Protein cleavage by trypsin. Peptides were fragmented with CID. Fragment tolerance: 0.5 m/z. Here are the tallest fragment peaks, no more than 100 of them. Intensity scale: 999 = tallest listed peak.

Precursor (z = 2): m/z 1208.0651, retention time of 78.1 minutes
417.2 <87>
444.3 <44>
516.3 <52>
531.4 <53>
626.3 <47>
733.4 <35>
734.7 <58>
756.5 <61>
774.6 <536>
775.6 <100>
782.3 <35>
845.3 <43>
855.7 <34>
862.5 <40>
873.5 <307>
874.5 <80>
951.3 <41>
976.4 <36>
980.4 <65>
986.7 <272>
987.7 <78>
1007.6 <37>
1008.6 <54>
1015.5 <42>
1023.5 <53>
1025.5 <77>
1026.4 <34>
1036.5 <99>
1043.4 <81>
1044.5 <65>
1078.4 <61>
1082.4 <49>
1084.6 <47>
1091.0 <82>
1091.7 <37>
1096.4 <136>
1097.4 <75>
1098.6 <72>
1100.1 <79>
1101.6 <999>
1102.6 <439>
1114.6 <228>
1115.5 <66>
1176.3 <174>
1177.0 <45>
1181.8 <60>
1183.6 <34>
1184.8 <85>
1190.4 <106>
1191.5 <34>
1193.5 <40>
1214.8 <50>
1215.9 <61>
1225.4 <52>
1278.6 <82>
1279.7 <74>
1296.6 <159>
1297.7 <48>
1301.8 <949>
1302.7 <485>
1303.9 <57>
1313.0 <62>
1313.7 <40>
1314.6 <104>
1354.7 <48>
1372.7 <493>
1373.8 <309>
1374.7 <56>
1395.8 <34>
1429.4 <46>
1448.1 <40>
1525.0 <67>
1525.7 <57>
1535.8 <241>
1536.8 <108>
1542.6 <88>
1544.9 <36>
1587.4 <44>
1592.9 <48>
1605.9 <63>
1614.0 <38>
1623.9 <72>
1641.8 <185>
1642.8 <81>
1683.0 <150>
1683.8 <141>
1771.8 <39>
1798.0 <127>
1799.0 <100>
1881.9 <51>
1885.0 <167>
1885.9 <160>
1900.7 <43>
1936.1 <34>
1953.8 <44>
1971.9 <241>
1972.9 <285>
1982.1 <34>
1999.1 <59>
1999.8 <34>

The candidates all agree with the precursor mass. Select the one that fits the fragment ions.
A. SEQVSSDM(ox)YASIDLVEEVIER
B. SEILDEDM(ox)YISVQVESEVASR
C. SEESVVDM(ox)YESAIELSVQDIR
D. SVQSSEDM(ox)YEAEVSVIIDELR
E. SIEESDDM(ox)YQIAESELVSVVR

SEQVSSDM(ox)YASIDLVEEVIER, candidate A.

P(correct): 0.99
Annotation:
* 1101.6 = y(9)
* 1301.8 = y(11)
* 774.6 = y(6)
* 1372.7 = y(12)
* 1302.7 = y(11) M+1
* 1102.6 = y(9) M+1
* 1373.8 = y(12) M+1
* 873.5 = y(7)
* 1972.9 = y(17) M+1
* 986.7 = y(8)
* 1535.8 = y(13)
* 1971.9 = y(17)
* 1114.6 = b(10)
* 1641.8 = b(15)
* 1885.0 = y(16)
* 1885.9 = y(16) M+1
* 1296.6 = b(12)-H2O
* 1683.0 = y(14)
* 1683.8 = y(14) M+1
* 1096.4 = b(10)-H2O
* 1798.0 = y(15)
* 1536.8 = y(13) M+1
* 1314.6 = b(12)
* 1799.0 = y(15) M+1
* 775.6 = y(6) M+1
* 1036.5 = y(18)++
* 417.2 = y(3)
* 1642.8 = b(15) M+1
* 1043.4 = b(9)
* 874.5 = y(7) M+1
* 1100.1 = y(19)++
* 987.7 = y(8) M+1
* 1025.5 = b(9)-H2O
* 1623.9 = b(15)-H2O
* 1115.5 = b(10) M+1
* 1044.5 = b(9) M+1
* 756.5 = y(6)-H2O
* 1999.1 = b(18)
* 531.4 = b(5)
* 516.3 = y(4)
* 1881.9 = b(17)-H2O
* 1214.8 = y(10)
* 1084.6 = y(9)-NH3
* 444.3 = b(4)
* 1015.5 = a(9)
* 862.5 = b(8)-H2O
* 733.4 = b(7)
* 1183.6 = b(11)-H2O